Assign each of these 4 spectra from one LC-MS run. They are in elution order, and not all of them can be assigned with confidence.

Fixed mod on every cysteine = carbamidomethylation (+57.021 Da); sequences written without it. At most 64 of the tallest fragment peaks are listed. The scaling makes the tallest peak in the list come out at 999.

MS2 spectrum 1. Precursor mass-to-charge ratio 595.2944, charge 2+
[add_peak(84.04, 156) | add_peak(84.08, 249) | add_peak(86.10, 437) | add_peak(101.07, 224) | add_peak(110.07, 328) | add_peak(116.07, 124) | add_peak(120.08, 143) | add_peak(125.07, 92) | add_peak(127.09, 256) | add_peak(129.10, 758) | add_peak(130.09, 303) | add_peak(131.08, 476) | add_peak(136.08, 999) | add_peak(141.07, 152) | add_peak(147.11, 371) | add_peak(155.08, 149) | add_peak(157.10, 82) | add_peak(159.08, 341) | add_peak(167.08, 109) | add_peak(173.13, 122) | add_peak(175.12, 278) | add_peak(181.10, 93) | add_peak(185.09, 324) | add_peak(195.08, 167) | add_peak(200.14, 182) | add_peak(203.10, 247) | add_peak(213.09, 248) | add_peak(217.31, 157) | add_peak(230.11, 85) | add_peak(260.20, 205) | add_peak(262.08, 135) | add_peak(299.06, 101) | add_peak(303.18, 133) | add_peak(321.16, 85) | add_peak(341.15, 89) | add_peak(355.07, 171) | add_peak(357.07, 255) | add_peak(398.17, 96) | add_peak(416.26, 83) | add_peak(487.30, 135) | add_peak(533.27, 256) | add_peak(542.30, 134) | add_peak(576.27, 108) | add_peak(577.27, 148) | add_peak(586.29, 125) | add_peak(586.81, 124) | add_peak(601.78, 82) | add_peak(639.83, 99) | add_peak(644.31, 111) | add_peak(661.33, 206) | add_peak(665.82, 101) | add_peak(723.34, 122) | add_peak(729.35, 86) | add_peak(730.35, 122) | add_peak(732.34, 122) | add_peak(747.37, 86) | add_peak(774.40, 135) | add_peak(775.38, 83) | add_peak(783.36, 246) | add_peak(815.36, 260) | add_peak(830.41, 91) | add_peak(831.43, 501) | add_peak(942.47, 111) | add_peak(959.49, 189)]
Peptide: (+42.01)-TSQGLQTEQR
Match confidence: 80%
Runners-up: none of these 20%
Measured neutral mass: 1188.574 Da
Assigned peaks:
[add_peak(84.04, 156) Imm-E-H2O | add_peak(84.08, 249) ? | add_peak(86.10, 437) Imm-L/I | add_peak(101.07, 224) Imm-Q | add_peak(110.07, 328) ? | add_peak(116.07, 124) a1+ | add_peak(120.08, 143) ? | add_peak(125.07, 92) ? | add_peak(127.09, 256) ? | add_peak(129.10, 758) ? | add_peak(130.09, 303) ? | add_peak(131.08, 476) ? | add_peak(136.08, 999) ? | add_peak(141.07, 152) ? | add_peak(147.11, 371) ? | add_peak(155.08, 149) ? | add_peak(157.10, 82) ? | add_peak(159.08, 341) ? | add_peak(167.08, 109) ? | add_peak(173.13, 122) ? | add_peak(175.12, 278) y1+ | add_peak(181.10, 93) ? | add_peak(185.09, 324) ? | add_peak(195.08, 167) ? | add_peak(200.14, 182) ? | add_peak(203.10, 247) a2+ | add_peak(213.09, 248) b2-H2O+ | add_peak(217.31, 157) ? | add_peak(230.11, 85) ? | add_peak(260.20, 205) ? | add_peak(262.08, 135) ? | add_peak(299.06, 101) ? | add_peak(303.18, 133) y2+ | add_peak(321.16, 85) ? | add_peak(341.15, 89) b3-H2O+ | add_peak(355.07, 171) ? | add_peak(357.07, 255) ? | add_peak(398.17, 96) b4-H2O+ | add_peak(416.26, 83) ? | add_peak(487.30, 135) ? | add_peak(533.27, 256) y4+ | add_peak(542.30, 134) ? | add_peak(576.27, 108) ? | add_peak(577.27, 148) ? | add_peak(586.29, 125) precursor-H2O++ | add_peak(586.81, 124) ? | add_peak(601.78, 82) ? | add_peak(639.83, 99) ? | add_peak(644.31, 111) y5-NH3+ | add_peak(661.33, 206) y5+ | add_peak(665.82, 101) ? | add_peak(723.34, 122) ? | add_peak(729.35, 86) ? | add_peak(730.35, 122) ? | add_peak(732.34, 122) ? | add_peak(747.37, 86) ? | add_peak(774.40, 135) y6+ | add_peak(775.38, 83) ? | add_peak(783.36, 246) ? | add_peak(815.36, 260) ? | add_peak(830.41, 91) ? | add_peak(831.43, 501) y7+ | add_peak(942.47, 111) y8-NH3+ | add_peak(959.49, 189) y8+]

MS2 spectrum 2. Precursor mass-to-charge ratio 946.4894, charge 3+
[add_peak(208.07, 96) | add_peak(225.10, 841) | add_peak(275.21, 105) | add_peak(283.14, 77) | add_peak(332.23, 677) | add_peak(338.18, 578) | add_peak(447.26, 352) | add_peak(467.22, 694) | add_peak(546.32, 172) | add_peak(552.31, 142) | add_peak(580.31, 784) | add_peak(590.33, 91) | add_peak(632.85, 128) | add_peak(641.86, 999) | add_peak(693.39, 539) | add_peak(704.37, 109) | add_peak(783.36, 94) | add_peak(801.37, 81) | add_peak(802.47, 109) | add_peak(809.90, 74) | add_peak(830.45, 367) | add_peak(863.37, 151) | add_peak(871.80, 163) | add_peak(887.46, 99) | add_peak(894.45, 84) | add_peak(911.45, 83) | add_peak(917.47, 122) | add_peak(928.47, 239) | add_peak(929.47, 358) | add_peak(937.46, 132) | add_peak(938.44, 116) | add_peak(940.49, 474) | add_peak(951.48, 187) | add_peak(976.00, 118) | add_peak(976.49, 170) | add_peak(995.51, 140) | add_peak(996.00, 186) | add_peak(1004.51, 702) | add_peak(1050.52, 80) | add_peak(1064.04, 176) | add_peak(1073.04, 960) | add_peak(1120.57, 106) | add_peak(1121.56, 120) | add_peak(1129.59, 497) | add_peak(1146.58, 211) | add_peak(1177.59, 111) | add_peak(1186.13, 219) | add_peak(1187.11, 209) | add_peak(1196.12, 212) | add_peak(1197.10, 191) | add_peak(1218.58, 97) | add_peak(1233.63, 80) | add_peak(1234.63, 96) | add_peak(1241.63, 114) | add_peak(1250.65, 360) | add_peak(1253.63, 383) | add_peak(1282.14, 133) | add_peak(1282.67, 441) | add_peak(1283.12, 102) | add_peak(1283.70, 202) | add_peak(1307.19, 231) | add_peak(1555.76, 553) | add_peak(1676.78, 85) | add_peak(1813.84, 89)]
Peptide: SHIEIIHGYATFADGPRPTVEVN(+0.98)GKK
Match confidence: 99%
Elemental formula: C127H197N35O39
Matched intensity: 77%
Bond coverage: 14 of 25
Source protein: Glutathione reductase, mitochondrial (Gsr, P47791)
Location: 143-168
Measured neutral mass: 2836.446 Da
Assigned peaks:
[add_peak(208.07, 96) ? | add_peak(225.10, 841) b2+ | add_peak(275.21, 105) y2+ | add_peak(283.14, 77) ? | add_peak(332.23, 677) y3+ | add_peak(338.18, 578) b3+ | add_peak(447.26, 352) y4+ | add_peak(467.22, 694) b4+ | add_peak(546.32, 172) y5+ | add_peak(552.31, 142) a5+ | add_peak(580.31, 784) b5+ | add_peak(590.33, 91) ? | add_peak(632.85, 128) y12-H2O++ | add_peak(641.86, 999) y12++ | add_peak(693.39, 539) b6+ | add_peak(704.37, 109) ? | add_peak(783.36, 94) ? | add_peak(801.37, 81) ? | add_peak(802.47, 109) ? | add_peak(809.90, 74) ? | add_peak(830.45, 367) b7+ | add_peak(863.37, 151) ? | add_peak(871.80, 163) y24+++ | add_peak(887.46, 99) b8+ | add_peak(894.45, 84) ? | add_peak(911.45, 83) ? | add_peak(917.47, 122) ? | add_peak(928.47, 239) ? | add_peak(929.47, 358) ? | add_peak(937.46, 132) ? | add_peak(938.44, 116) ? | add_peak(940.49, 474) precursor-H2O+++ | add_peak(951.48, 187) ? | add_peak(976.00, 118) y18++ | add_peak(976.49, 170) ? | add_peak(995.51, 140) y19-H2O++ | add_peak(996.00, 186) y19-NH3++ | add_peak(1004.51, 702) y19++ | add_peak(1050.52, 80) b9+ | add_peak(1064.04, 176) y20-H2O++ | add_peak(1073.04, 960) y20++ | add_peak(1120.57, 106) y21-H2O++ | add_peak(1121.56, 120) b10+ | add_peak(1129.59, 497) y21++ | add_peak(1146.58, 211) b21++ | add_peak(1177.59, 111) ? | add_peak(1186.13, 219) y22++ | add_peak(1187.11, 209) b22-H2O++ | add_peak(1196.12, 212) b22++ | add_peak(1197.10, 191) ? | add_peak(1218.58, 97) ? | add_peak(1233.63, 80) ? | add_peak(1234.63, 96) ? | add_peak(1241.63, 114) y23-H2O++ | add_peak(1250.65, 360) y23++ | add_peak(1253.63, 383) b23++ | add_peak(1282.14, 133) b24++ | add_peak(1282.67, 441) ? | add_peak(1283.12, 102) ? | add_peak(1283.70, 202) ? | add_peak(1307.19, 231) y24++ | add_peak(1555.76, 553) b14+ | add_peak(1676.78, 85) ? | add_peak(1813.84, 89) ?]

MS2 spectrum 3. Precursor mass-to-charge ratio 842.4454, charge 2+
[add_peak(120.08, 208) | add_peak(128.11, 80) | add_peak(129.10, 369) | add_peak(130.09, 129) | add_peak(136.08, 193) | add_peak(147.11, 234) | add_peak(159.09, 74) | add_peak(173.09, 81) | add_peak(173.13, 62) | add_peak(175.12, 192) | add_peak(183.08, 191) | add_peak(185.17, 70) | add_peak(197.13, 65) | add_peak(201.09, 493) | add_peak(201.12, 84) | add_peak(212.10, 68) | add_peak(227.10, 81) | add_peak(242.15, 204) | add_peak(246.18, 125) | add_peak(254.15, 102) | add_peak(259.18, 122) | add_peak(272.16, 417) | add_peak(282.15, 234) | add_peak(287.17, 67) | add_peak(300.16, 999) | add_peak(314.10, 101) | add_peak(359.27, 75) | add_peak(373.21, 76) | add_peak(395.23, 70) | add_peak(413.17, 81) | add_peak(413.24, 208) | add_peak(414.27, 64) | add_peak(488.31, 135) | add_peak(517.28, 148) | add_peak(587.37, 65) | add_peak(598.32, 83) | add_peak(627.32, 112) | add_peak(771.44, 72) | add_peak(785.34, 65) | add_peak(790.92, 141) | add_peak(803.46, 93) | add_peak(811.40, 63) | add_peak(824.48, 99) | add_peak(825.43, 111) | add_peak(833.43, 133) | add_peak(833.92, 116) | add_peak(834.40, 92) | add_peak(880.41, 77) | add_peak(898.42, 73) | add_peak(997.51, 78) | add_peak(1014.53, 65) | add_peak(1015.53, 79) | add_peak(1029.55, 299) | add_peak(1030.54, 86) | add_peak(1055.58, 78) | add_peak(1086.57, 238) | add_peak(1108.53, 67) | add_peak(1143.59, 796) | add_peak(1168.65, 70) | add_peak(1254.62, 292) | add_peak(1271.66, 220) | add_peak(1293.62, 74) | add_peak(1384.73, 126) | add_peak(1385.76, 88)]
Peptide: (+42.01)-TGVLQGGPESEVEIVK
Match confidence: 75%
Runners-up: none of these 25%
Measured neutral mass: 1682.876 Da
Assigned peaks:
[add_peak(120.08, 208) ? | add_peak(128.11, 80) ? | add_peak(129.10, 369) y1-H2O+ | add_peak(130.09, 129) y1-NH3+ | add_peak(136.08, 193) ? | add_peak(147.11, 234) y1+ | add_peak(159.09, 74) ? | add_peak(173.09, 81) a2+ | add_peak(173.13, 62) ? | add_peak(175.12, 192) ? | add_peak(183.08, 191) b2-H2O+ | add_peak(185.17, 70) ? | add_peak(197.13, 65) ? | add_peak(201.09, 493) b2+ | add_peak(201.12, 84) ? | add_peak(212.10, 68) internal GGP | add_peak(227.10, 81) internal PE | add_peak(242.15, 204) internal LQ | add_peak(246.18, 125) y2+ | add_peak(254.15, 102) ? | add_peak(259.18, 122) ? | add_peak(272.16, 417) a3+ | add_peak(282.15, 234) b3-H2O+ | add_peak(287.17, 67) ? | add_peak(300.16, 999) b3+ | add_peak(314.10, 101) ? | add_peak(359.27, 75) y3+ | add_peak(373.21, 76) ? | add_peak(395.23, 70) b4-H2O+ | add_peak(413.17, 81) ? | add_peak(413.24, 208) b4+ | add_peak(414.27, 64) ? | add_peak(488.31, 135) y4+ | add_peak(517.28, 148) ? | add_peak(587.37, 65) y5+ | add_peak(598.32, 83) b6+ | add_peak(627.32, 112) y12-H2O++ | add_peak(771.44, 72) ? | add_peak(785.34, 65) ? | add_peak(790.92, 141) ? | add_peak(803.46, 93) y7+ | add_peak(811.40, 63) ? | add_peak(824.48, 99) ? | add_peak(825.43, 111) ? | add_peak(833.43, 133) precursor-H2O++ | add_peak(833.92, 116) precursor-NH3++ | add_peak(834.40, 92) ? | add_peak(880.41, 77) ? | add_peak(898.42, 73) ? | add_peak(997.51, 78) ? | add_peak(1014.53, 65) ? | add_peak(1015.53, 79) ? | add_peak(1029.55, 299) y9+ | add_peak(1030.54, 86) ? | add_peak(1055.58, 78) ? | add_peak(1086.57, 238) y10+ | add_peak(1108.53, 67) ? | add_peak(1143.59, 796) y11+ | add_peak(1168.65, 70) ? | add_peak(1254.62, 292) y12-NH3+ | add_peak(1271.66, 220) y12+ | add_peak(1293.62, 74) ? | add_peak(1384.73, 126) y13+ | add_peak(1385.76, 88) ?]

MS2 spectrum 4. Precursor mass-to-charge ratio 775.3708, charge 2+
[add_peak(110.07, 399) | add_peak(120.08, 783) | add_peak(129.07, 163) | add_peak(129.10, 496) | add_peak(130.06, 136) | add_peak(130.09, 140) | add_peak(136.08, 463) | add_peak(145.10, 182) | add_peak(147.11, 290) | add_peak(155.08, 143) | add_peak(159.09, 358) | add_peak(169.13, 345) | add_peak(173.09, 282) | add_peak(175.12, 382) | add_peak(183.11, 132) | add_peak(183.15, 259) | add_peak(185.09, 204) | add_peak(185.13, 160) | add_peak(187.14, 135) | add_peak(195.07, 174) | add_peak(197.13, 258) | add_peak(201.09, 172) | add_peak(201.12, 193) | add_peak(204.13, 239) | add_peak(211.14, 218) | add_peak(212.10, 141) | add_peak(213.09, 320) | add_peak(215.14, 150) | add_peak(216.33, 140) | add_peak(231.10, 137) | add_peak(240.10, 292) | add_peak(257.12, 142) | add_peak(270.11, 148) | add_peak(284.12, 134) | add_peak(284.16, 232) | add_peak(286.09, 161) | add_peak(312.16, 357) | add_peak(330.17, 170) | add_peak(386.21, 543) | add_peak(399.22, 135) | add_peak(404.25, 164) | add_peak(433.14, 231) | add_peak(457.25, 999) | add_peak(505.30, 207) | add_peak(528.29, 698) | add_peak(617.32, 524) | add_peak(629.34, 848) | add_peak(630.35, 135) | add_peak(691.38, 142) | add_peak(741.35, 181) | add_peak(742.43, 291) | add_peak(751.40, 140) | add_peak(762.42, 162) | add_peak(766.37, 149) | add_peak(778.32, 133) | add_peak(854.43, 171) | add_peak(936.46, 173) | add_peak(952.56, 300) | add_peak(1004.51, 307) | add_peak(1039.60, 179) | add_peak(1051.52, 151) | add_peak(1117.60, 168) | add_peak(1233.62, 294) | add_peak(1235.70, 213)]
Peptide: (+42.01)-CTELNQAWTSLGK
Match confidence: 85%
Runners-up: none of these 15%
Elemental formula: C66H104N18O23S
Matched intensity: 19%
Bond coverage: 8 of 12
Source protein: Spectrin alpha chain, non-erythrocytic 1 (Sptan1, P16546)
Location: 1314-1326
Measured neutral mass: 1548.727 Da
Assigned peaks:
[add_peak(110.07, 399) ? | add_peak(120.08, 783) ? | add_peak(129.07, 163) ? | add_peak(129.10, 496) y1-H2O+ | add_peak(130.06, 136) ? | add_peak(130.09, 140) y1-NH3+ | add_peak(136.08, 463) ? | add_peak(145.10, 182) ? | add_peak(147.11, 290) y1+ | add_peak(155.08, 143) ? | add_peak(159.09, 358) Imm-W | add_peak(169.13, 345) ? | add_peak(173.09, 282) ? | add_peak(175.12, 382) ? | add_peak(183.11, 132) ? | add_peak(183.15, 259) ? | add_peak(185.09, 204) ? | add_peak(185.13, 160) ? | add_peak(187.14, 135) ? | add_peak(195.07, 174) ? | add_peak(197.13, 258) ? | add_peak(201.09, 172) ? | add_peak(201.12, 193) ? | add_peak(204.13, 239) y2+ | add_peak(211.14, 218) ? | add_peak(212.10, 141) ? | add_peak(213.09, 320) ? | add_peak(215.14, 150) ? | add_peak(216.33, 140) ? | add_peak(231.10, 137) ? | add_peak(240.10, 292) ? | add_peak(257.12, 142) ? | add_peak(270.11, 148) ? | add_peak(284.12, 134) ? | add_peak(284.16, 232) ? | add_peak(286.09, 161) b2-H2O+ | add_peak(312.16, 357) ? | add_peak(330.17, 170) ? | add_peak(386.21, 543) ? | add_peak(399.22, 135) ? | add_peak(404.25, 164) y4+ | add_peak(433.14, 231) b3+ | add_peak(457.25, 999) ? | add_peak(505.30, 207) y5+ | add_peak(528.29, 698) ? | add_peak(617.32, 524) ? | add_peak(629.34, 848) ? | add_peak(630.35, 135) ? | add_peak(691.38, 142) y6+ | add_peak(741.35, 181) ? | add_peak(742.43, 291) ? | add_peak(751.40, 140) ? | add_peak(762.42, 162) y7+ | add_peak(766.37, 149) precursor-H2O++ | add_peak(778.32, 133) ? | add_peak(854.43, 171) ? | add_peak(936.46, 173) ? | add_peak(952.56, 300) ? | add_peak(1004.51, 307) y9+ | add_peak(1039.60, 179) ? | add_peak(1051.52, 151) ? | add_peak(1117.60, 168) y10+ | add_peak(1233.62, 294) ? | add_peak(1235.70, 213) ?]

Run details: The sample under study is from Mus musculus. The study asks whether glycolipid- and galectin-driven (GL-Lect) endocytosis operates in mouse intestinal enterocytes. Galectins in jejunum enterocyte lysates were enriched with lactose beads and identified by MS. His-tagged galectin-3 bound to jejunum (versus PBS alone) was pulled down with Ni-NTA to identify its binding partners. Sample conditions: strain: C57BL/6; material: jejunum enterocytes. The protease used was trypsin. Fragmentation technique: HCD.